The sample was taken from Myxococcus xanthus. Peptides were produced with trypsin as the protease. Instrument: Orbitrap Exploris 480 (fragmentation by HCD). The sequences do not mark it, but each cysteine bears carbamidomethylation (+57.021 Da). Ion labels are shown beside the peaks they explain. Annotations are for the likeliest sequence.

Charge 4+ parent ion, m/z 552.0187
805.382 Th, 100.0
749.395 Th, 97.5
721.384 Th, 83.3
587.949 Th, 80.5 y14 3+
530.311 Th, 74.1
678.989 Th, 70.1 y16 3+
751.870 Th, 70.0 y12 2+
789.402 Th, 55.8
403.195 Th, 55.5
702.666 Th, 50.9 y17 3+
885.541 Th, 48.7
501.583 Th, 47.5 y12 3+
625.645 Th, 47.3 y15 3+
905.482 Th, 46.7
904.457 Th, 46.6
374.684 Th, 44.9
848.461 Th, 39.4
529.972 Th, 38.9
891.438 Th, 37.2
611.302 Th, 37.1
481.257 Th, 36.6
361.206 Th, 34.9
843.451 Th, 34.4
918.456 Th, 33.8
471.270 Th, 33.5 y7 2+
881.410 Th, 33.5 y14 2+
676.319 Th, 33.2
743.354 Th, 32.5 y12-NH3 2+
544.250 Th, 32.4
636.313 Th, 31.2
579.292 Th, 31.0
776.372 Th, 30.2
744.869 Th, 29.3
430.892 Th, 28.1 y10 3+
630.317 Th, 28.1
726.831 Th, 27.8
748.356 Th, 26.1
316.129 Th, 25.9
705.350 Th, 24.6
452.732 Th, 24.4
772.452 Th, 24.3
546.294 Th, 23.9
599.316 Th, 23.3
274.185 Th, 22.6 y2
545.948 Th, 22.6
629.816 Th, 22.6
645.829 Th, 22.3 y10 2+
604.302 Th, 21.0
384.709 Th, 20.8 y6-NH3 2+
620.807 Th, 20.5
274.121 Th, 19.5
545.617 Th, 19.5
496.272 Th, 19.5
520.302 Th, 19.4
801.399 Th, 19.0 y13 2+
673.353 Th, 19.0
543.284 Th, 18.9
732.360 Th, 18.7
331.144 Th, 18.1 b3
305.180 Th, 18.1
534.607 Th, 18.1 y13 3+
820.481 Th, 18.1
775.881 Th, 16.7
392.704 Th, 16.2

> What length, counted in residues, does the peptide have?
Residues: 18.

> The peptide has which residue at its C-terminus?
R, that is, arginine.

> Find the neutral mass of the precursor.
In daltons, 2204.046, from (m/z − 1.00728) × 4.

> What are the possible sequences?
1) VACLCVPDYADRPREEVR	confident

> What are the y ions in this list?
y2, y7, y10, y12, y13, y14, y15, y16 and y17.

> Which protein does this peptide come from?
AMP-binding protein (HNV28_14810, A0A7Y4II21), residues 1037 to 1054.